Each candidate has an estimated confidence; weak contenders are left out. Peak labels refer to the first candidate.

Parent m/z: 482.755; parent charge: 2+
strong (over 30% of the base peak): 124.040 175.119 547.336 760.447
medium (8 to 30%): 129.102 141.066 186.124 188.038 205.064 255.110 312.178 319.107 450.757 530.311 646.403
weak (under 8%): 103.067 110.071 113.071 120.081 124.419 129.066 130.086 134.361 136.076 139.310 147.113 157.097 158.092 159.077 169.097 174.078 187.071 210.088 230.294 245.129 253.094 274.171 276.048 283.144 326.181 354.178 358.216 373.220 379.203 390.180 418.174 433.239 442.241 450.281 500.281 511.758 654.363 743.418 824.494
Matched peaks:
- 175.119: y1
- 450.281: y3
- 547.336: y4
- 274.171: y4²⁺
- 646.403: y5
- 760.447: y6
- 205.064: b2
- 319.107: b3
- 418.174: b4
- 158.092: y1-NH3
- 530.311: y4-NH3
- 743.418: y6-NH3
- 141.066: b2-CH4SO
- 255.110: b3-CH4SO
- 354.178: b4-CH4SO
- 390.180: a4
- 450.757: precursor-CH4SO²⁺
- 245.129: internal PF
- 373.220: internal PFK
- 120.081: F immonium
Assignment: GM[Oxidation]NVPFKR
Est. probability: 99%
Molecular formula: C42H69N13O11S; Intensity explained: 62%; Cleavages seen: 5 of 7; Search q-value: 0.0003; Source protein: Ragulator complex protein LAMTOR4 (LAMTOR4, Q0VGL1); Order not shown by the fragments: G1-M2, F6-K7

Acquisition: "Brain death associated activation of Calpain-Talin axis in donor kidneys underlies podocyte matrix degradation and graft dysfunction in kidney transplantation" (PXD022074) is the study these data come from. The specimen is from Homo sapiens. The sample: run type: fraction series; material: kidney cortex biopsy, pooled; fraction: gel slice 23. Digested with trypsin. The peptides were measured on Q Exactive HF.